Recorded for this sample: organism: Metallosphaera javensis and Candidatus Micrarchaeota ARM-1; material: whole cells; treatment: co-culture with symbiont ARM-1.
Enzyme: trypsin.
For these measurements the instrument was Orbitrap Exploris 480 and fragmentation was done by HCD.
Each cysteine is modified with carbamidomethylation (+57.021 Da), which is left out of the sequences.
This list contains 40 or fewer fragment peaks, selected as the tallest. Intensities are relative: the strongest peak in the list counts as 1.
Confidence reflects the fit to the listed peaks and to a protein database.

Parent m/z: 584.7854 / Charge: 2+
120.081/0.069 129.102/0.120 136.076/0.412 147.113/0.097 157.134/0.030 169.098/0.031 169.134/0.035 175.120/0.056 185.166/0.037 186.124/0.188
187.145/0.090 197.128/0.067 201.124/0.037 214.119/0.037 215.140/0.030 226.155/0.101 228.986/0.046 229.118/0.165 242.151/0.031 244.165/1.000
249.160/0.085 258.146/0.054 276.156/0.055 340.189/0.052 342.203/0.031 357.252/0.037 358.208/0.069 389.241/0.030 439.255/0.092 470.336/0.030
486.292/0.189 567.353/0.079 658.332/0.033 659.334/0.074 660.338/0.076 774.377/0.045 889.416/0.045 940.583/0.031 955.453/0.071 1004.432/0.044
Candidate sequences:
1. NVYEGTFPNK (75%)
2. NVYEGTFNPK (15%)
Observed mass: 1167.556 Da
What each peak is (top candidate): y1 +K at 147.113 | y3 +PN at 358.208 | y8 at 955.453 | b2 +NV at 214.119 | y1-H2O at 129.102 | y7-H2O at 774.377 | b9-H2O at 1004.432 | a2 at 186.124 | imm F at 120.081 | imm Y at 136.076